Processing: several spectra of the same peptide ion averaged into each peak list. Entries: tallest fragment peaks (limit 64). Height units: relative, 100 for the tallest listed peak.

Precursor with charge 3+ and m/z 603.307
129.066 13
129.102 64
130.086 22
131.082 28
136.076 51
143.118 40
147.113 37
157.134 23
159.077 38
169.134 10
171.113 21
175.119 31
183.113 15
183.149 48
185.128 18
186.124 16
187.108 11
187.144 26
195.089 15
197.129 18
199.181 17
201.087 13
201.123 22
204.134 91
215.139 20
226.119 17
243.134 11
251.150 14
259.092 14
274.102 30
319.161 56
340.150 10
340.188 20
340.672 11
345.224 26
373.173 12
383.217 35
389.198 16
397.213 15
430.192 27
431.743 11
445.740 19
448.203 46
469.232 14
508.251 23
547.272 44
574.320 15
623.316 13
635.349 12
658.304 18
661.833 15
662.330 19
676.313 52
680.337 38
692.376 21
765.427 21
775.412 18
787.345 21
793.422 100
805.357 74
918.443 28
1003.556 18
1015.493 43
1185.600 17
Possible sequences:
- TGDVIHGLPLEEVEDGK [very strong]
Modifications: none; Calculated monoisotopic mass: 1806.9000 Da; Backbone bonds with an ion: 15 of 16
Fragment matches: [(129.102, "y1-H2O"), (130.086, "y1-NH3"), (131.082, "a2"), (143.118, "internal GL-CO"), (147.113, "y1"), (159.077, "b2"), (171.113, "internal GL"), (186.124, "y2-H2O"), (187.108, "y2-NH3"), (195.089, "internal HG"), (204.134, "y2"), (215.139, "internal LE-CO"), (243.134, "internal LE"), (251.150, "internal IH"), (259.092, "internal EE"), (274.102, "b3"), (319.161, "y3"), (340.188, "internal PLE"), (340.672, "b7(2+)"), (373.173, "b4"), (397.213, "b8(2+)"), (430.192, "y4-H2O"), (445.740, "b9(2+)"), (448.203, "y4"), (469.232, "internal PLEE"), (508.251, "y9(2+)"), (547.272, "y5"), (623.316, "b6"), (658.304, "y6-H2O"), (661.833, "y12(2+)"), (662.330, "b7-H2O"), (676.313, "y6"), (680.337, "b7"), (765.427, "a8"), (775.412, "b8-H2O"), (787.345, "y7-H2O"), (793.422, "b8"), (805.357, "y7"), (918.443, "y8"), (1003.556, "b10"), (1015.493, "y9"), (1185.600, "y11")]

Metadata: Taxon: Escherichia coli. Peptides were fragmented with HCD.